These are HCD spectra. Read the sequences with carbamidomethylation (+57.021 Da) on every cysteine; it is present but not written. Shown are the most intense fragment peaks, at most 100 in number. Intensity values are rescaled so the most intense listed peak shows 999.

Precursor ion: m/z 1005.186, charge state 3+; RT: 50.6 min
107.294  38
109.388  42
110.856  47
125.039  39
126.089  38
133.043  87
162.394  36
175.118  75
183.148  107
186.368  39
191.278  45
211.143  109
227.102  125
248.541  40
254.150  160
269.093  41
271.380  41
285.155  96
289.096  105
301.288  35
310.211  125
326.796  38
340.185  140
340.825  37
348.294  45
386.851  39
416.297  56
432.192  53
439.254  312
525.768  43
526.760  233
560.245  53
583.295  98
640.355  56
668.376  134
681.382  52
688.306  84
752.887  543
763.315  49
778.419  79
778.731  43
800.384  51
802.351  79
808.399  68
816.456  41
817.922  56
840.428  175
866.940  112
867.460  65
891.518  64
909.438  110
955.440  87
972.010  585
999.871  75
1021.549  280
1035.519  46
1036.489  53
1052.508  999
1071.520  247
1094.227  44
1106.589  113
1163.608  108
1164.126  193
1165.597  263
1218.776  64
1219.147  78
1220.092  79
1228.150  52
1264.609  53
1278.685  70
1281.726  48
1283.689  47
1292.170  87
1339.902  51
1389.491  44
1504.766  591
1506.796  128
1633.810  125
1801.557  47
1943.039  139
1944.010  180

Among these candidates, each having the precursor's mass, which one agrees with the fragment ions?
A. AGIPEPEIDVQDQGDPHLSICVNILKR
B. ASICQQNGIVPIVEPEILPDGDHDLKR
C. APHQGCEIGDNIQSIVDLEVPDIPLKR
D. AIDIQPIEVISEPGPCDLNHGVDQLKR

Answer: B

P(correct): 99%
What each peak is: {"1052.51": "y_9", "1504.77": "y_13", "972.01": "y_17(2+)", "752.89": "y_13(2+)", "439.25": "int PIVE", "1021.55": "y_18(2+)", "1165.60": "y_10", "1071.52": "b_10", "526.76": "y_9(2+)", "1944.01": "b_18-H2O", "840.43": "y_7", "254.15": "b_3-H2O", "340.19": "int PEI", "1943.04": "y_17", "668.38": "y_5", "1633.81": "y_14", "227.10": "int EP", "310.21": "int IVP", "1106.59": "y_20(2+)", "866.94": "y_15(2+)", "211.14": "int PI", "1163.61": "y_21(2+)", "183.15": "int PI-CO", "289.10": "int CQ", "583.30": "y_10(2+)", "285.16": "int NGI", "955.44": "y_8", "133.04": "C(cam) immonium", "688.31": "b_6", "802.35": "b_7", "1219.15": "y_22-NH3(2+)", "175.12": "y_1", "1278.69": "y_11", "808.40": "y_14-H2O(2+)", "416.30": "y_3", "560.25": "b_5", "432.19": "b_4"}